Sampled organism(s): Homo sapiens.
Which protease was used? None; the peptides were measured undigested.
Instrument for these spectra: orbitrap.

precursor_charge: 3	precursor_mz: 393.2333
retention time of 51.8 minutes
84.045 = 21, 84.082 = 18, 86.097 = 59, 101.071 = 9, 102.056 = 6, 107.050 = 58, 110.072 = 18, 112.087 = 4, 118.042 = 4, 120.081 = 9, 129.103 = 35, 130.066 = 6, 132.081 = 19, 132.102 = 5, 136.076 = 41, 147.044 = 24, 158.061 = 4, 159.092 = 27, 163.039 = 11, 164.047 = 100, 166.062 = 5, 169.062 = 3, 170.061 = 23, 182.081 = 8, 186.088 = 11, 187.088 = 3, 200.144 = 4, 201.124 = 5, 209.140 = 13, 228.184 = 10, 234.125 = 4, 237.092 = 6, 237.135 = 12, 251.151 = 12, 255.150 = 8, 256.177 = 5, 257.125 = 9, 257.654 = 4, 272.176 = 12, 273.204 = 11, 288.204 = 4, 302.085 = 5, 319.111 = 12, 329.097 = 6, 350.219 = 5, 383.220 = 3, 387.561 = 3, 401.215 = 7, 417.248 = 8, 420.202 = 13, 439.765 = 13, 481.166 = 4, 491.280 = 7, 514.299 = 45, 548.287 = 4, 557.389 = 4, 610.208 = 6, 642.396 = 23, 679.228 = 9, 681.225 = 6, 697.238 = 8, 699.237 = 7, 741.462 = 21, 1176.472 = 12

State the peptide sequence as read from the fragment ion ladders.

From precursor m/z 393.2333 and charge 3+, the neutral mass comes to 1176.678 Da.

y series, read from the C-terminus, beginning at water plus a proton (19.018):
y1 132.102: +113.084 = L/I
y2 288.204: +156.102 = R
y3 417.248: +129.044 = E
y4 514.299: +97.051 = P
y5 642.396: +128.097 = K
y6 741.462: +99.066 = V
Last y ion to MH+: 436.22 = a gap of unknown composition

Reading, N- to C-terminus: [436.22]VKPERL (unresolved stretches are given as masses). Leu and Ile weigh the same, so both are written L.

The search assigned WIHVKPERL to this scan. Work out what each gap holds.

The gap of 436.22 is WIH, calculated 436.222.
Its calculated mass is 1176.677 Da, and the precursor gives 1176.678.

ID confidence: 0.99
Matched peaks: 84.045: immonium E-H2O, 84.082: immonium K-NH3, 86.097: immonium L/I, 102.056: immonium E, 110.072: immonium H, 112.087: immonium R-NH3, 132.102: y1+, 159.092: immonium W, 257.654: y4++, 272.176: a2+, 288.204: y2+, 350.219: internal-IHV, 387.561: p-NH3+++, 417.248: y3+, 439.765: y7++, 514.299: y4+, 642.396: y5+, 741.462: y6+